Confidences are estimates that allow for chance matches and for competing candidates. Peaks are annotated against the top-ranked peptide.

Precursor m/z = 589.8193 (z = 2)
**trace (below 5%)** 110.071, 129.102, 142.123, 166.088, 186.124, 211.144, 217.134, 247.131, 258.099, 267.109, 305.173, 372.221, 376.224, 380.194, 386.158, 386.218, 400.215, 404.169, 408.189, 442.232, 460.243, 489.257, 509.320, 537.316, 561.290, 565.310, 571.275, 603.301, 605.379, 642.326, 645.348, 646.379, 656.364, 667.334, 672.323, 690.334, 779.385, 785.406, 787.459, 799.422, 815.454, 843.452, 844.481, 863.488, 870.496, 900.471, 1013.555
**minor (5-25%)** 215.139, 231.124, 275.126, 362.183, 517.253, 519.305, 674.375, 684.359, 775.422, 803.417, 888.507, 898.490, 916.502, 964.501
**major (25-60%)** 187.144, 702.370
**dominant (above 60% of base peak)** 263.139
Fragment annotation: imm H at 110.07, y1 at 166.09, int. GK at 186.12, a2 at 187.14, int. LP at 211.14, b2 at 215.14, int. HH-CO at 247.13, y2 at 263.14, int. HE at 267.11, int. HH at 275.13, int. HEL-H2O at 362.18, y3 at 376.22, int. HEL at 380.19, int. HHE-H2O at 386.16, int. HHE at 404.17, int. GKHH at 460.24, a5 at 509.32, int. HHEL at 517.25, b5-H2O at 519.31, b5 at 537.32, y5 at 642.33, a6 at 646.38, b6-H2O at 656.36, b6 at 674.38, a7 at 775.42, y6 at 779.39, b7-H2O at 785.41, b7 at 803.42, a8 at 888.51, b8-H2O at 898.49, b8 at 916.50, y8 at 964.50, b9 at 1013.56
First choice: TIGKHHELPF 99%
Mods: none; Theoretical neutral mass: 1177.6244 Da; Mass error: -0.3 ppm; Matched intensity: 76%; Bond coverage: 7 of 9; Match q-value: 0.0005; Organism: Caenorhabditis elegans; Measured neutral mass: 1177.624 Da; Order not fixed by the main ion series: T1-I2, G3-K4

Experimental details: Biological source: Caenorhabditis elegans. The sample: strain: syp-4::ha(ie29); gfp::cosa-1(meIs8); genotype: HA-tagged SYP-4, GFP-tagged COSA-1; material: meiotic nuclei from germline; time: young adult (48 hours after L1); medium: peptone-enriched nematode growth medium with E. coli OP50; treatment: bait: anti-HA antibody (SYP-4::HA); extract: anti-HA immunoprecipitation, in-gel digestion. Peptides were produced with chymotrypsin as the protease.